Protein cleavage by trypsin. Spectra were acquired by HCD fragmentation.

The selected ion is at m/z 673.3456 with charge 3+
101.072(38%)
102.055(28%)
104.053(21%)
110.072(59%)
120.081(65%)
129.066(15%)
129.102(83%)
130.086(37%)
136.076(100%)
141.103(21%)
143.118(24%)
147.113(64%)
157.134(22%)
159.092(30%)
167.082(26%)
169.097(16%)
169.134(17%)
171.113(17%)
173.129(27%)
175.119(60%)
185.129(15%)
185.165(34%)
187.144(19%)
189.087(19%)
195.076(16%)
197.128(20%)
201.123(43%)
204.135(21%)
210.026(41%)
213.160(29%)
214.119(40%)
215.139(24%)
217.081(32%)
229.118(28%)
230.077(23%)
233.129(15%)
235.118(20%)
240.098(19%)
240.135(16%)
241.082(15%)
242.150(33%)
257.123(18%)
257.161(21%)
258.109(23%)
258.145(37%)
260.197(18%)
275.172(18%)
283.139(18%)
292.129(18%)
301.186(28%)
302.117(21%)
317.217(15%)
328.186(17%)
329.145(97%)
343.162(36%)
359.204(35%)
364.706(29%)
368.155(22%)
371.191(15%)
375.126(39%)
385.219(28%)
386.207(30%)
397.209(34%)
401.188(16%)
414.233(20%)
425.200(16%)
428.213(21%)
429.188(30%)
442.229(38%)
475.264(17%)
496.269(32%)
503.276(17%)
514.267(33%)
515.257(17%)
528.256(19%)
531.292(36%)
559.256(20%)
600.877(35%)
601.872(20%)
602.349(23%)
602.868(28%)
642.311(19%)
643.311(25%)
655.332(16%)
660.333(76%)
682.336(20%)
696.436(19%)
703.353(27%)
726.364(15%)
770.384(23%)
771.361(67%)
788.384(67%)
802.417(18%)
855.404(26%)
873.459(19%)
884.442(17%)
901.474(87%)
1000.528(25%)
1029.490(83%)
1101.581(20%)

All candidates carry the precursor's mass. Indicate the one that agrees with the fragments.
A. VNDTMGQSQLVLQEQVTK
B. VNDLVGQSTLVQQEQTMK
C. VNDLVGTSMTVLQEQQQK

Final answer: C, VNDLVGTSMTVLQEQQQK.

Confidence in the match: 0.99
Identified fragments:
- 101.072: immonium Q
- 102.055: immonium E
- 104.053: immonium M
- 129.102: y1-H2O
- 130.086: y1-NH3
- 147.113: y1
- 214.119: b2
- 257.161: y2-H2O
- 258.145: y2-NH3
- 275.172: y2
- 328.186: DLV internal
- 329.145: b3
- 343.162: NDL internal
- 371.191: LQE internal
- 385.219: y3-H2O
- 386.207: y3-NH3
- 414.233: a4
- 425.200: b4-NH3
- 442.229: b4
- 514.267: y4-NH3
- 531.292: y4
- 642.311: y5-H2O
- 643.311: y5-NH3
- 660.333: y5
- 682.336: b7-NH3
- 770.384: y6-H2O
- 771.361: y6-NH3
- 788.384: y6
- 884.442: y7-NH3
- 901.474: y7
- 1000.528: y8
- 1101.581: y9